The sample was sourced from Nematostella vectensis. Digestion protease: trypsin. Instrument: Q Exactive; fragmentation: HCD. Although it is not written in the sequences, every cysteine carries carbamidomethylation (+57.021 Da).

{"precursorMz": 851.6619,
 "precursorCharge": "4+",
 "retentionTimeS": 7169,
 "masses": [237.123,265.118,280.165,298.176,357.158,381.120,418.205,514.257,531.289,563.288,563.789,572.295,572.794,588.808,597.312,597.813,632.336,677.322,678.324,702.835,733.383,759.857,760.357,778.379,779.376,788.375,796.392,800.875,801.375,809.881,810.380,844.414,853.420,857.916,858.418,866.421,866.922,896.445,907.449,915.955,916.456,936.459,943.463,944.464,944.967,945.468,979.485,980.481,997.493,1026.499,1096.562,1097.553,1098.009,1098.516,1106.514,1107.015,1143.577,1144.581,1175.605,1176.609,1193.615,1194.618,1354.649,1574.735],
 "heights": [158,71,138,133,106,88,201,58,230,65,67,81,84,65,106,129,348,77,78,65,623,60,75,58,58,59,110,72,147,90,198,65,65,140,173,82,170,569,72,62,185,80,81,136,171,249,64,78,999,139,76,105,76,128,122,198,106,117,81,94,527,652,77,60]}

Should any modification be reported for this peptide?
Negative.

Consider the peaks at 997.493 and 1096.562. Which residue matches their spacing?
The residue mass of valine (V) is 99.068, which matches the gap of 99.069.

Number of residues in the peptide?
29 residues.

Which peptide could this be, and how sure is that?
1. TKHENSVFTVMENTLVGYCPVTYTTLNER [very strong, 99%]

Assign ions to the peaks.
- 997.493: y8
- 1194.618: y10 iso1
- 733.383: y6
- 896.445: y7
- 1193.615: y10
- 632.336: y5
- 945.468: b17++ iso2
- 531.289: y4
- 418.205: y3
- 858.418: b15-NH3++ iso1
- 944.967: b17++ iso1
- 237.123: int(TY-CO)
- 857.916: b15-NH3++
- 1026.499: b9-H2O
- 280.165: int(PVT-H2O)
- 944.464: b17++
- 298.176: int(PVT)
- 597.813: y10++ iso1
- 1144.581: b10 iso1
- 796.392: b7
- 1143.577: b10
- 357.158: int(CPV)
- 597.312: y10++
- 1176.609: y10-H2O iso1
- 809.881: b14++
- 381.120: int(GYC)
- 572.794: b10++ iso1
- 866.421: b15++
- 572.295: b10++
- 1175.605: y10-H2O
- 943.463: b8
- 980.481: y8-H2O iso1
- 677.322: y11++
- 1096.562: y9
- 800.875: b14-H2O++
- 907.449: b16-NH3++
- 265.118: int(TY)
- 563.789: b10-H2O++ iso1
- 563.288: b10-H2O++
- 979.485: y8-H2O
- 915.955: b16++
- 779.376: b7-H2O iso1
- 778.379: b7-H2O
- 514.257: y4-NH3

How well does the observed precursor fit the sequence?
Referenced to the computed m/z of 851.6629, the error is -1.2 ppm.

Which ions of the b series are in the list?
b7, b8, b10, b14, b15, b16 and b17.